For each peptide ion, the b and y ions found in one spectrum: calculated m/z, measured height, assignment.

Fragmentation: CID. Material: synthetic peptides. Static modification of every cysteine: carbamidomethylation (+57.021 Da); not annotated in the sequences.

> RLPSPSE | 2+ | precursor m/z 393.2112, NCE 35
638.362; 10000 (b6)
454.277; 8906 (b4)
332.145; 7422 (y3)
148.060; 4368 (y1)
270.192; 2235 (b2)
516.230; 1997 (y5)
319.685; 1788 (b6^2)
276.169; 1074 (b5^2)
235.092; 682 (y2)
367.245; 361 (b3)
419.177; 322 (y4)
551.330; 233 (b5)
629.314; 10 (y6)

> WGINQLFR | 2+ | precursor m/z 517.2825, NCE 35
677.373; 10000 (y5)
847.478; 4470 (y7)
244.108; 4309 (b2)
322.187; 4236 (y2)
790.457; 3862 (y6)
435.271; 3201 (y3)
357.192; 2500 (b3)
563.330; 2230 (y4)
175.119; 1205 (y1)
471.235; 937 (b4)
859.446; 885 (b7)
712.378; 841 (b6)
395.732; 690 (y6^2)
599.294; 600 (b5)
424.243; 148 (y7^2)
339.190; 120 (y5^2)
282.169; 18 (y4^2)

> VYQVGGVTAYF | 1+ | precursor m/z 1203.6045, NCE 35
1038.526; 10000 (b10)
875.462; 6025 (b9)
703.377; 2438 (b7)
804.425; 1114 (b8)
813.414; 798 (y8)
604.309; 665 (b6)
714.346; 659 (y7)
941.473; 635 (y9)
391.198; 194 (b3)
657.324; 187 (y6)
547.287; 163 (b5)
490.266; 130 (b4)
501.234; 115 (y4)
1104.536; 51 (y10)
600.303; 42 (y5)
400.187; 41 (y3)

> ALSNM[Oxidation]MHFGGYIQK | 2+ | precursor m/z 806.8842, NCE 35
714.824; 10000 (y12^2)
665.362; 6377 (y6)
949.489; 4307 (y8)
1338.597; 3206 (b12)
671.308; 2576 (y11^2)
948.407; 2571 (b8)
1080.530; 2534 (y9)
1225.513; 1931 (b11)
1466.656; 1647 (b13)
1062.450; 1487 (b10)
608.340; 1437 (y5)
812.430; 1370 (y7)
771.366; 1360 (y13^2)
551.319; 1147 (y4)
1005.428; 1111 (b9)
614.286; 964 (y10^2)
1428.640; 881 (y12)
388.255; 782 (y3)
613.260; 607 (b11^2)
275.171; 599 (y2)
533.239; 552 (b5)
733.831; 516 (b13^2)
474.707; 482 (b8^2)
1341.608; 450 (y11)
1227.565; 375 (y10)
664.279; 271 (b6)
272.160; 261 (b3)
801.338; 256 (b7)
540.768; 213 (y9^2)
475.248; 210 (y8^2)
401.173; 139 (b7^2)
386.203; 97 (b4)
503.218; 80 (b9^2)

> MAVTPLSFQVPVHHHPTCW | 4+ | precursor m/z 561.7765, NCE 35
816.380; 10000 (y13^2)
699.330; 7314 (y11^2)
544.589; 5112 (y13^3)
515.606; 4915 (b14^3)
772.864; 4268 (y12^2)
772.906; 4268 (b14^2)
635.301; 3442 (y10^2)
700.287; 3123 (y5)
700.370; 3123 (b7)
681.340; 2712 (y17^3)
585.767; 2532 (y9^2)
614.635; 2449 (y15^3)
500.254; 2054 (b5)
613.338; 1672 (b6)
705.019; 1156 (y18^3)
921.449; 1060 (y15^2)
403.201; 998 (b4)
648.318; 928 (y16^3)
537.240; 829 (y8^2)
350.647; 745 (y5^2)
704.376; 616 (b13^2)
203.085; 576 (b2)
302.153; 449 (b3)
975.497; 435 (b9)
466.556; 415 (y11^3)
627.326; 404 (b17^3)
205.097; 331 (y1)
466.175; 325 (y3)
365.128; 250 (y2)
593.643; 235 (b16^3)
974.405; 209 (y7)
419.177; 157 (y6^2)
358.496; 153 (y8^3)
872.922; 121 (y14^2)
847.438; 113 (b8)
837.346; 69 (y6)
325.473; 64 (y7^3)
940.485; 60 (b17^2)
1170.526; 43 (y9)
841.435; 23 (b15^2)
1171.618; 15 (b11)
1057.025; 12 (y18^2)
1020.501; 7 (b18^2)